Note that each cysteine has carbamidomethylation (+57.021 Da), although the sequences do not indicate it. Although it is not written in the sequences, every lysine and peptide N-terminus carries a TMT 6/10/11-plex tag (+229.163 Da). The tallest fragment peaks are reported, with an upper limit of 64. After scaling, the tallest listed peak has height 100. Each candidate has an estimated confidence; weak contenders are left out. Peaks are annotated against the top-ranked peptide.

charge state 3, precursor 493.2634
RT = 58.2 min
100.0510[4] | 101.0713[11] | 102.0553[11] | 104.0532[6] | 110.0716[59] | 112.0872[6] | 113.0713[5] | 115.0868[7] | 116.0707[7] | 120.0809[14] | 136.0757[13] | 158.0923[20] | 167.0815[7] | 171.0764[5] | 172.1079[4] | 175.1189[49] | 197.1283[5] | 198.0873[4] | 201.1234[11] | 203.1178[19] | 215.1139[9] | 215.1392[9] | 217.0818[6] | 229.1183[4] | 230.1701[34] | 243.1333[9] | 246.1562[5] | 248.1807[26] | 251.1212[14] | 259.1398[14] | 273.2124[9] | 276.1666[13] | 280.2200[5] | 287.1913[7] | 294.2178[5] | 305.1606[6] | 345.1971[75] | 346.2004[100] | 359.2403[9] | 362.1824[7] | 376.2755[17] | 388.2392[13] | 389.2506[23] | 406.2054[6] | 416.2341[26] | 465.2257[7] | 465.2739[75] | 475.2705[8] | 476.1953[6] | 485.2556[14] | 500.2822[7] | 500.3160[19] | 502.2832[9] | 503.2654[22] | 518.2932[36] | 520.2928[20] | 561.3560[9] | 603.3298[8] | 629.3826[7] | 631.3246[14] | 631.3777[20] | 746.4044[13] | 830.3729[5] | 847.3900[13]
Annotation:
175.1189: y1
276.1666: y2
389.2506: y3
518.2932: y4
631.3777: y5
746.4044: y6
287.1913: b1
416.2341: b2
503.2654: b3
631.3246: b4
158.0923: y1-NH3
259.1398: y2-NH3
500.2822: y4-H2O
485.2556: b3-H2O
830.3729: b6-NH3
388.2392: a2
475.2705: a3
603.3298: a4
101.0713: imm Q
102.0553: imm E
112.0872: imm R-NH3
230.1701: whole tag
Ranked matches:
- GESQTDIEITR, 90%
Modifications: only the fixed ones; Calculated monoisotopic mass: 1476.7623 Da; Error: +4.1 ppm; Share of listed intensity explained: 36%; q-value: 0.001; Source protein: T-complex protein 1 subunit gamma (Cct3, P80318); Location: 250-260; Order not shown by the fragments: none

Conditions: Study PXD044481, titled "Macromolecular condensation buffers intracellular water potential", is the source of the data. Sampled organism(s): Mus musculus. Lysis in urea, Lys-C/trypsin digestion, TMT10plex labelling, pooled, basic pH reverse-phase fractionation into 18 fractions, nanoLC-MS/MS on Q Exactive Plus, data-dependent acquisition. Experimental condition: material: primary lung fibroblasts; tmt channels: control, hypoosmotic, hyperosmotic, low temperature, high temperature (duplicates) mixed in one run. The peptides come from proteins digested with trypsin. Ion dissociation was performed by HCD.